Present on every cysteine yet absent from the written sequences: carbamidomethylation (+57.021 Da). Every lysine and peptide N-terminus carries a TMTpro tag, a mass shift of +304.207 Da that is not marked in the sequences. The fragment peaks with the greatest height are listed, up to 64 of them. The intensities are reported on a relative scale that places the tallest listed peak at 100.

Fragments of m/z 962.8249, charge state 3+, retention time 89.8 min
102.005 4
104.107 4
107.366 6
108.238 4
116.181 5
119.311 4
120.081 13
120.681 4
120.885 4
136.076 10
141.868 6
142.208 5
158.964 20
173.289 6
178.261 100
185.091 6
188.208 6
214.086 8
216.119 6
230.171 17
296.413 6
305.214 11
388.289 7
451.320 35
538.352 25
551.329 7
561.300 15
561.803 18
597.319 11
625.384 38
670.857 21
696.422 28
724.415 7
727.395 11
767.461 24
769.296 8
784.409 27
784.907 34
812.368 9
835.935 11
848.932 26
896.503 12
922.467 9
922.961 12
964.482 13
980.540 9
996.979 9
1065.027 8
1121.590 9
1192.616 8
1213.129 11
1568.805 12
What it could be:
#1 VRGPEYDAFLDEFM(ox)EAASSK (near certain, 99%)
PTMs: oxidation on M14; Elemental formula: C116[13C]14H198N26[15N]4O41S; Theoretical neutral mass: 2885.4403 Da; Matched intensity: 47%; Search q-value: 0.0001; Protein's organism: Mus musculus; Precursor neutral mass: 2885.453 Da; Residues the ladder does not order: V1-D7, A8-D11
Assignments: y1+ +K at 451.320 | y2+ +S at 538.352 | y3+ +S at 625.384 | y4+ +A at 696.422 | y5+ +A at 767.461 | y6+ +E at 896.503 | b7+ at 1121.590 | b7++ at 561.300 | b11++ at 784.409 | b12++ +E at 848.932 | b13++ +F at 922.467 | Imm-F at 120.081 | Imm-Y at 136.076 | tag ion at 305.214 | b7++ 13C at 561.803 | b11++ 13C at 784.907 | b13++ 13C at 922.961

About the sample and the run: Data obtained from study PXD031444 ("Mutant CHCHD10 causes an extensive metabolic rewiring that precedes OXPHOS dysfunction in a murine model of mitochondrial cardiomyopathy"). Sampled organism(s): Mus musculus. The sample: material: heart. Peptides were generated by digestion with trypsin. The mass spectrometer used was Orbitrap Fusion Lumos, with HCD as the fragmentation method.